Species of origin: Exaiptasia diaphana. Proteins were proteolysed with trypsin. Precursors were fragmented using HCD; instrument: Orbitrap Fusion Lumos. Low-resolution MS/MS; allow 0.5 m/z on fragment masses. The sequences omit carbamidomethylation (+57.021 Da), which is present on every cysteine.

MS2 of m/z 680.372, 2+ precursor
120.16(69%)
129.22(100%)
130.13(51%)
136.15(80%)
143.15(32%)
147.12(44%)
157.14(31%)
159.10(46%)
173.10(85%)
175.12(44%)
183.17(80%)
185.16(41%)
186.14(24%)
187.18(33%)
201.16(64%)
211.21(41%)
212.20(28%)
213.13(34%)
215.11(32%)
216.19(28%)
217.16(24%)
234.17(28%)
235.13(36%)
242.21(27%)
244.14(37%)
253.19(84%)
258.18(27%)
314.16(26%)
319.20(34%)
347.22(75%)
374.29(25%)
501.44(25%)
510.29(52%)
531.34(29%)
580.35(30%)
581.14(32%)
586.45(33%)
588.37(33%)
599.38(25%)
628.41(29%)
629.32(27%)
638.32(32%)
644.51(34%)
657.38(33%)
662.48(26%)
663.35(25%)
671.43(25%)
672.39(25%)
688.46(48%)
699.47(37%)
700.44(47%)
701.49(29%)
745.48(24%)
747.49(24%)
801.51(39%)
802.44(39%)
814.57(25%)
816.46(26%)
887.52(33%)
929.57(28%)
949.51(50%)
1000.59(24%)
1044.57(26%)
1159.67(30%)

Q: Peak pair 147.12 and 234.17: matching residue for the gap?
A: The gap comes to 87.05. The residue that fits is serine (S), residue mass 87.03.

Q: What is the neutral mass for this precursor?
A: The neutral mass is 1358.729 Da, from (m/z − 1.00728) × 2.

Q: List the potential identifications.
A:
* LSDDQIDIIISK (high)

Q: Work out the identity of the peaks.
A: 173.10: a2 | 183.17: b2-H2O | 347.22: y3 | 201.16: b2 | 688.46: y6 | 147.12: y1 | 801.51: y7 | 1159.67: y10 | 580.35: y10 2+ | 531.34: a5 | 234.17: y2 | 929.57: y8 | 1044.57: y9

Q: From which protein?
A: RING-type domain-containing protein (A0A913XU55), residues 158 to 169.

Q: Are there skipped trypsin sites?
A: There are none.